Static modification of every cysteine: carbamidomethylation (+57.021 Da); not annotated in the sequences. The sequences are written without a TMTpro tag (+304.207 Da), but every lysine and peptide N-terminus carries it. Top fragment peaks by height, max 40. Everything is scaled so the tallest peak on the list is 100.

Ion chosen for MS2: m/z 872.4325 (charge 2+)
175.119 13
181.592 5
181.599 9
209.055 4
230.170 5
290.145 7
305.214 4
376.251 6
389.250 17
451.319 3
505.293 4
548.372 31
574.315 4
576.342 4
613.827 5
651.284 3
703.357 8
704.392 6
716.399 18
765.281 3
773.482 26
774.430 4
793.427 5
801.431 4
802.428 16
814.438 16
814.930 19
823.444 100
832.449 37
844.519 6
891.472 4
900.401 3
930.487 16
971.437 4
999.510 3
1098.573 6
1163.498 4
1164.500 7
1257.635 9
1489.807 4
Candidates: {"DRAS[Phospho]PESLDLTR": "99%"}
Mass error: -1.2 ppm | Backbone bonds with an ion: 5 of 11 | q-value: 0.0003 | From protein: Prospero homeobox protein 1 (Prox1, P48437) | Residues: 508-519 | Organism: Mus musculus | Neutral mass: 1742.850 Da | Order taken from the database: D1-R2, A3-S4, P5-E6, S7-D9, L10-T11
Fragment ions: {"y1+": 175.119, "tag ion": 305.214, "y3+": 389.250, "b2+": 576.342, "y11-H3PO4++": 613.827, "y6+": 704.392, "b4-H3PO4+": 716.399, "prec-H3PO4++": 823.444, "y8+": 930.487, "y9-H3PO4+": 999.510, "b9-H3PO4+": 1257.635}

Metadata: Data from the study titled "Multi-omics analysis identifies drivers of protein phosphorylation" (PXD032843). The sample comes from Mus musculus. Sample details: strain: Collaborative Cross strains (mixed in multiplex); material: heart; treatment: fasted 6 hours; extract: Fe-NTA phosphopeptide enrichment; multiplexed samples: male and female mice of 58 Collaborative Cross strains plus pooled reference. Enzyme used for proteolysis: trypsin. Frag. method: HCD.